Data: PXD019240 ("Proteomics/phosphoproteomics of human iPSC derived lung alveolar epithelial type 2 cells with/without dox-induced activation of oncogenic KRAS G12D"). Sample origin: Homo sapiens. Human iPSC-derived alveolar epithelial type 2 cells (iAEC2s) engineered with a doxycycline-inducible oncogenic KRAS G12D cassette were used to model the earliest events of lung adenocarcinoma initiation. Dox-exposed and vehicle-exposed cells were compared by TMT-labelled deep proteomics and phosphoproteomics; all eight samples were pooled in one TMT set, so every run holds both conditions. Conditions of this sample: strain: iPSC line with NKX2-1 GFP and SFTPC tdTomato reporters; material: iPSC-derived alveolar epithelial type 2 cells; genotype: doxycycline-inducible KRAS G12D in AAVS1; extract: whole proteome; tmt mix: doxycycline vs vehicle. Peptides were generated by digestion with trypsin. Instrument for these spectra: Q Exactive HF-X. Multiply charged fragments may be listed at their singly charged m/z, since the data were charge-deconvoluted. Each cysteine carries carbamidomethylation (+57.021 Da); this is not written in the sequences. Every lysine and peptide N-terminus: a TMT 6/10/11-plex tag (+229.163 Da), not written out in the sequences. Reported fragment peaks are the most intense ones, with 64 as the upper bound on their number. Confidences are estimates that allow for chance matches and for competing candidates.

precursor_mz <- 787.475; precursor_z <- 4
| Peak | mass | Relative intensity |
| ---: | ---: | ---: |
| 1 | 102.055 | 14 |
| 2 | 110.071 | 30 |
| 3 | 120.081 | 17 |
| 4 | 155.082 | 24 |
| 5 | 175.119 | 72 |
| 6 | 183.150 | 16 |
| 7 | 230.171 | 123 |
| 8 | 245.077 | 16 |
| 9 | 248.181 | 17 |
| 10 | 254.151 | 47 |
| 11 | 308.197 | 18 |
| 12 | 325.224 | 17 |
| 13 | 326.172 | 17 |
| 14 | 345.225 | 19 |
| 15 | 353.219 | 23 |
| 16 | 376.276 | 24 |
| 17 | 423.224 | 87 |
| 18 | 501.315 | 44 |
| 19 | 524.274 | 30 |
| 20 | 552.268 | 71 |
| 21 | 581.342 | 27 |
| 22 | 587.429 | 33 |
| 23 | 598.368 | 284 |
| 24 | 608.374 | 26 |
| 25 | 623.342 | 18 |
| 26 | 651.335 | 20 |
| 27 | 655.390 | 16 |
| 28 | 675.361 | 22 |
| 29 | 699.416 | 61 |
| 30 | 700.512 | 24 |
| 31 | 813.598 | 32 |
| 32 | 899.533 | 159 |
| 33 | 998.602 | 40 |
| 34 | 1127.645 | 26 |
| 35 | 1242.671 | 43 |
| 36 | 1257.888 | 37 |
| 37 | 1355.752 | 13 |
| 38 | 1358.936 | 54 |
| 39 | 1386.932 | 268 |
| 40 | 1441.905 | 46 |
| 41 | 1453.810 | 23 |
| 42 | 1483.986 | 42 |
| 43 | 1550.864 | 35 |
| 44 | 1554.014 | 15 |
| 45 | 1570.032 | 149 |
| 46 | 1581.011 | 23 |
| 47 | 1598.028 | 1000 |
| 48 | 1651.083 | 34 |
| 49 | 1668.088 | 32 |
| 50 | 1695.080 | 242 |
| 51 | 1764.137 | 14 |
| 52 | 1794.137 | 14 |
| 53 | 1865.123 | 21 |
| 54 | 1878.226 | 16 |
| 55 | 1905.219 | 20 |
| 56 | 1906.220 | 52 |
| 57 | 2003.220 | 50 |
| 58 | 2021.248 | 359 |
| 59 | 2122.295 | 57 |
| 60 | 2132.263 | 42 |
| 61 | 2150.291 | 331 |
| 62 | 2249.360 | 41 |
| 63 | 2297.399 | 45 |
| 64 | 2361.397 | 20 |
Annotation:
| m/z | ion |
|---|---|
| 175.119 | y1 |
| 345.225 | y3 |
| 501.315 | y5 |
| 598.368 | y6 |
| 699.416 | y7 |
| 899.533 | y9 |
| 998.602 | y10 |
| 1127.645 | y11 |
| 1242.671 | y12 |
| 1355.752 | y13 |
| 587.429 | b1 |
| 700.512 | b2 |
| 813.598 | b3 |
| 1257.888 | b5 |
| 1386.932 | b6 |
| 1483.986 | b7 |
| 1598.028 | b8 |
| 1695.080 | b9 |
| 1905.219 | b11 |
| 581.342 | y6-NH3 |
| 1581.011 | b8-NH3 |
| 2003.220 | b12-NH3 |
| 2132.263 | b13-NH3 |
| 1358.936 | a6 |
| 1570.032 | a8 |
| 155.082 | internal PG |
| 245.077 | internal DE |
| 254.151 | internal PGV |
| 308.197 | internal PPI |
| 326.172 | internal PID |
| 353.219 | internal PGVV |
| 423.224 | internal PPID |
| 552.268 | internal PPIDE |
| 651.335 | internal PPIDEV |
| 102.055 | E immonium |
| 230.171 | intact tag |
Possible sequences:
* KLLSKEPNPPIDEVISTPGVVAR, 99%
Modifications: only the fixed ones
Molecular formula: C134[13C]12H247N32[15N]3O40
Theoretical neutral mass: 3145.8683 Da
Matched intensity: 70%
Bond coverage: 18 of 22
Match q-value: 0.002
Source protein: Importin subunit alpha-5 (KPNA1, P52294)
Location: 108-130
Precursor neutral mass: 3145.871 Da
Order taken from the database: S4-K5, I15-S16, G19-V20, V21-A22